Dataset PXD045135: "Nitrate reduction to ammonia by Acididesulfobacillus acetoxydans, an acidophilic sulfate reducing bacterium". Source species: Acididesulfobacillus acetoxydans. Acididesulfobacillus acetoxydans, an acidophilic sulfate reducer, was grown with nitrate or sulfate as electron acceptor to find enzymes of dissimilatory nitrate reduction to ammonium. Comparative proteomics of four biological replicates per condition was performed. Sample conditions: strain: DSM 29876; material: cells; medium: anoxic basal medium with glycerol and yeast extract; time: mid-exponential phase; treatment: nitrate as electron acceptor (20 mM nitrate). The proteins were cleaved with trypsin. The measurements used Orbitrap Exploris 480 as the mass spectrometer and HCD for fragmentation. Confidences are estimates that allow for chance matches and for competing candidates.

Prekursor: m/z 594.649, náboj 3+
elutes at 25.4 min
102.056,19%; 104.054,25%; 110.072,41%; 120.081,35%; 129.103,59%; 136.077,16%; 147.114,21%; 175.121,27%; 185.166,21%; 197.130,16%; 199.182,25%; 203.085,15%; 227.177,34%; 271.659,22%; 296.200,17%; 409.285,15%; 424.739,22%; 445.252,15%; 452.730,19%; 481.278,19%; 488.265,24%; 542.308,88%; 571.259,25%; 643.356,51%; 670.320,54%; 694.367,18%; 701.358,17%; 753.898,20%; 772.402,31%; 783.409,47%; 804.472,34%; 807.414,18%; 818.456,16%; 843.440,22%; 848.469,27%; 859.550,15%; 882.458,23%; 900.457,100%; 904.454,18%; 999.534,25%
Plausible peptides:
- MAGDPVVLVGAETPAQAR, 99%
Mods: none
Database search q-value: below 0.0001
From protein: Aldehyde oxidase and xanthine dehydrogenase, a/b hammerhead domain protein (DEACI_0281, A0A8S0W9Y3)
Assignments: {"175.121": "y1+ +R", "445.252": "y4+ +AQA", "542.308": "y5+ +P", "271.659": "y5++", "643.356": "y6+ +T", "772.402": "y7+ +E", "843.440": "y8+ +A", "900.457": "y9+ +G", "999.534": "y10+ +V", "203.085": "b2+ +MA", "571.259": "b6+", "670.320": "b7+ +V", "783.409": "b8+ +L", "882.458": "y9-H2O+", "197.130": "PV internal", "296.200": "PVV internal", "409.285": "PVVL internal", "102.056": "immonium E", "104.054": "immonium M"}